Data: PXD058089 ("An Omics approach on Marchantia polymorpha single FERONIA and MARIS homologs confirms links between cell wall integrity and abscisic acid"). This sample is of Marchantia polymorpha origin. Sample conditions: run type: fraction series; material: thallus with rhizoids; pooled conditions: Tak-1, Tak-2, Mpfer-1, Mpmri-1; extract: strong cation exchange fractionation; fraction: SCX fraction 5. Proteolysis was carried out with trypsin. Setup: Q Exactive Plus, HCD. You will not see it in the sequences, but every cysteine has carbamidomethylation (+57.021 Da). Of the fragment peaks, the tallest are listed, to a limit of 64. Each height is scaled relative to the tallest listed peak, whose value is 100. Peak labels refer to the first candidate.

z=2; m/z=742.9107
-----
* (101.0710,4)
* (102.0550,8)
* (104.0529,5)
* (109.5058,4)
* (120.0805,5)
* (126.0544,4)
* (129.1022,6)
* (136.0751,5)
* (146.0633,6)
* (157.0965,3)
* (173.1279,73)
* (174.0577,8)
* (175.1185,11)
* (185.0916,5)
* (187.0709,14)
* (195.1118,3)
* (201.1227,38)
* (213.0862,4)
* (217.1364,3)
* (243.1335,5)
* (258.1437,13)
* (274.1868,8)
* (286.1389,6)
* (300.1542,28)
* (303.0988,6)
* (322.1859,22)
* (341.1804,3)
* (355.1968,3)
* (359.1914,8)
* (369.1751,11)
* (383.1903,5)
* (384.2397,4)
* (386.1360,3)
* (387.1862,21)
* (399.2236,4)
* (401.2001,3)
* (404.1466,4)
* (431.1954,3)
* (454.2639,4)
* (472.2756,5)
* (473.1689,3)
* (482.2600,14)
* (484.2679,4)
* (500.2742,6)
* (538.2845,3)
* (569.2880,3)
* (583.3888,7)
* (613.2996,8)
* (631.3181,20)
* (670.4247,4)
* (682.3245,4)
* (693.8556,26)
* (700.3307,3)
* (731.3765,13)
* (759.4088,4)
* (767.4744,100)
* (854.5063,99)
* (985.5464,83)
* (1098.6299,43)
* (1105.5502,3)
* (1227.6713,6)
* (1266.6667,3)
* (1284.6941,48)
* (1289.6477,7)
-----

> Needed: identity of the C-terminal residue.
That is arginine (R).

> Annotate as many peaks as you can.
y(1) +R (175.1185), y(2) +V (274.1868), y(5) +PLV (583.3888), y(6) +S (670.4247), y(7) +P (767.4744), y(7)²⁺ (384.2397), y(8) +S (854.5063), y(9) +M (985.5464), y(10) +L (1098.6299), y(11) +E (1227.6713), y(12) +G (1284.6941), b(2) +TV (201.1227), b(3) +G (258.1437), b(4) +E (387.1862), b(5) +L (500.2742), y(9)-H2O²⁺ (484.2679), b(4)-H2O (369.1751), b(5)-H2O (482.2600), b(6)-H2O (613.2996), b(7)-H2O (700.3307), a(2) (173.1279), a(4) (359.1914), a(5) (472.2756), VG-CO internal (129.1022), VG internal (157.0965), SP internal (185.0916), GE internal (187.0709), EL internal (243.1335), VGE internal (286.1389), GEL internal (300.1542), VGEL internal (399.2236), GELM internal (431.1954), imm(E) (102.0550), imm(M) (104.0529)

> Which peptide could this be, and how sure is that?
TVGELMSPSPLVVR
Conf.: secure, 99%

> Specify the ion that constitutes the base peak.
What appears at m/z 767.4744 is y(7), namely the last 7 residues (PSPLVVR), charge 1+.

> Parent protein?
CBS domain-containing protein (AXG93_961s1140, A0A176VRD4), residues 192 to 205; number of other genes with the same peptide: 1.